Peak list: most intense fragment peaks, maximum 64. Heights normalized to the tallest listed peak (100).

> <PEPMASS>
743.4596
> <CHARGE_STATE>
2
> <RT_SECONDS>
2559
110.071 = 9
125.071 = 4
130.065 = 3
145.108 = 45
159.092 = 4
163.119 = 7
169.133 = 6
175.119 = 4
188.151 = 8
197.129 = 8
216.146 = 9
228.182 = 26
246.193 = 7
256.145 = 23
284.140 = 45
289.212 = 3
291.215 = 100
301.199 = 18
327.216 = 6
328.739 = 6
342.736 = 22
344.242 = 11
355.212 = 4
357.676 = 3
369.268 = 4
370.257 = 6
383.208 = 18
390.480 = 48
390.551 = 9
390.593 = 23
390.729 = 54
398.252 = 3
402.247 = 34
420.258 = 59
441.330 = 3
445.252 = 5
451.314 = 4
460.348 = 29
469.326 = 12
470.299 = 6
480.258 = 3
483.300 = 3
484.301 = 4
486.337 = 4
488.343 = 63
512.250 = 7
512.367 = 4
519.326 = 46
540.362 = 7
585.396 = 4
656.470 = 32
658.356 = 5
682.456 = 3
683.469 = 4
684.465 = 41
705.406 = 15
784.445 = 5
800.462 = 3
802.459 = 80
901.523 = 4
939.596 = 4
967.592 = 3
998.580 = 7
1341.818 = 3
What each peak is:
291.215  y1 +K(+144.10)
420.258  y2 +E
519.326  y3 +V
705.406  y4 +W
802.459  y5 +P
901.523  y6 +V
998.580  y7 +P
216.146  b1 +(+144.10)-A
488.343  b2 +K(+144.10)
585.396  b3 +P
684.465  b4 +V
342.736  b4^2+
967.592  b6 +PW
484.301  b6^2+
402.247  y2-H2O
784.445  y5-H2O
188.151  a1
460.348  a2
656.470  a4
939.596  a6
169.133  internal PV-CO
197.129  internal PV
256.145  internal PW-CO
284.140  internal PW
370.257  internal K(+144.10)P
383.208  internal VPW
469.326  internal K(+144.10)PV
480.258  internal PVPW
512.250  internal PWVE
159.092  immonium W
145.108  intact tag
Suggested sequence: (+144.10)-AK(+144.10)PVPWVEK(+144.10)
Match confidence: 99%
Calculated mass: 1484.9081 Da; Error: -2.3 ppm; Backbone bonds with an ion: 8 of 8; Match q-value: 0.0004; Protein match: Replication factor C subunit 4 (RFC4, P35249); Location: 35-43; Species: Homo sapiens

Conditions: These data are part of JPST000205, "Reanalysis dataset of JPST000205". In terms of species, the sample is from Homo sapiens. Quantitative proteomics comparing a metastatic clone of the colorectal cancer cell line HCT116 with its non-metastatic parent clone. Samples were iTRAQ 4-plex labelled (metastatic: 116/117. iTRAQ 4-plex labelled peptides from HCT116 clones, SCX fractionation, reversed-phase LC-MS/MS on LTQ Orbitrap Velos with HCD (and CID) fragmentation. Sample details: strain: HCT116; material: cells; health: colorectal cancer; itraq mix: metastatic clone (116, 117) vs non-metastatic parent clone (114, 115). Proteins were subjected to digestion with trypsin. The mass spectrometer used for acquisition was LTQ Orbitrap Velos.